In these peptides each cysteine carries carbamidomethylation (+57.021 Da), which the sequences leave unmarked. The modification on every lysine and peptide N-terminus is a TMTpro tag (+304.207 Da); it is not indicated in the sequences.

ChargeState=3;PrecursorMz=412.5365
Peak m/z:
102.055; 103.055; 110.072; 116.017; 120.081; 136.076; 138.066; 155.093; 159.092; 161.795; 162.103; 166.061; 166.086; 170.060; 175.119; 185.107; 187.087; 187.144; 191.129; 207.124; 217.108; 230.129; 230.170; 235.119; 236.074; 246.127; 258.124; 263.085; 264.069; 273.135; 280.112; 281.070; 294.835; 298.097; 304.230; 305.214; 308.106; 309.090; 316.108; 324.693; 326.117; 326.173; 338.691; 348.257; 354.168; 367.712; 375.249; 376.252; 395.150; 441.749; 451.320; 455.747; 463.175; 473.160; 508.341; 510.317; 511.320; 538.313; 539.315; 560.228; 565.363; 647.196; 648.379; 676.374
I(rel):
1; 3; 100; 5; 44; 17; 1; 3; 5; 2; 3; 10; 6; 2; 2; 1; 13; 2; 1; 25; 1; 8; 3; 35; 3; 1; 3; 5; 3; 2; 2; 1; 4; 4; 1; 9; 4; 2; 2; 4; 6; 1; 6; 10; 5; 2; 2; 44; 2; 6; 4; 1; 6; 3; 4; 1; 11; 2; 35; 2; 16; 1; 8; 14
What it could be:
  AYHPHCF - near certain
Formula: C51[13C]7H79N13[15N]2O13S; Precursor mass error: -0.1 ppm; Cleavages seen: 6 of 6; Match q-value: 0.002; Order not shown by the fragments: none
Peak identities: 166.086 [y(1) +F], 326.117 [y(2) +C], 463.175 [y(3) +H], 560.228 [y(4) +P], 376.252 [b(1) +A], 539.315 [b(2) +Y], 676.374 [b(3) +H], 338.691 [b(3)^2+], 455.747 [b(5)^2+ +PH], 308.106 [y(2)-18], 348.257 [a(1)], 511.320 [a(2)], 648.379 [a(3)], 207.124 [int. HP-28], 235.119 [int. HP], 298.097 [int. HC], 395.150 [int. PHC], 110.072 [imm H], 120.081 [imm F], 136.076 [imm Y], 305.214 [intact tag]

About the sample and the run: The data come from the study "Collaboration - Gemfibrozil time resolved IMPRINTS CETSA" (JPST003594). The sample material stems from Homo sapiens. Sample conditions: strain: PC3; fraction: 8. Proteolysis was carried out with trypsin. The spectra come from Q Exactive, and fragmentation was by HCD.